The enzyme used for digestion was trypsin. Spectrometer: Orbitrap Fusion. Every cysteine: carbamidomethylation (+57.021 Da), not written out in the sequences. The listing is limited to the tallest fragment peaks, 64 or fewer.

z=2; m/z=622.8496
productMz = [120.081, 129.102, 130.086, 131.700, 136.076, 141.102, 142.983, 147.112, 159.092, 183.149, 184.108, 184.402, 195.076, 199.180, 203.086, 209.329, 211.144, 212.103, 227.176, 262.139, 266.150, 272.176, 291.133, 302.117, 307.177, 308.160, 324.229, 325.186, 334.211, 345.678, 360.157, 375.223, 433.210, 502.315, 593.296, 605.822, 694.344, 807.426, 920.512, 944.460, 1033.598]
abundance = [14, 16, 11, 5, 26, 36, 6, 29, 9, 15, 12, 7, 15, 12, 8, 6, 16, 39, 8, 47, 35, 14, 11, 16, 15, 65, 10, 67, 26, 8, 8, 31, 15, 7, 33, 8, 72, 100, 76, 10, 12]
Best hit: NPLIITSMLDK, probability 99%
Chemical formula: C55H97N13O17S
Precursor error: +0.0 ppm
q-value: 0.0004
Measured neutral mass: 1243.685 Da
Order taken from the database: N1-P2, S7-M8
Ion assignments: {"807.43": "y7", "920.51": "y8", "694.34": "y6", "325.19": "b3", "308.16": "b3-NH3", "262.14": "y2", "212.10": "b2", "593.30": "y5", "375.22": "y3", "147.11": "y1", "129.10": "y1-H2O", "211.14": "internal PL", "195.08": "b2-NH3", "433.21": "internal ITSM", "307.18": "b3-H2O", "183.15": "internal PL-CO", "184.11": "a2", "1033.60": "y9", "199.18": "internal LI-CO", "130.09": "y1-NH3", "324.23": "internal PLI", "227.18": "internal LI", "360.16": "internal MLD"}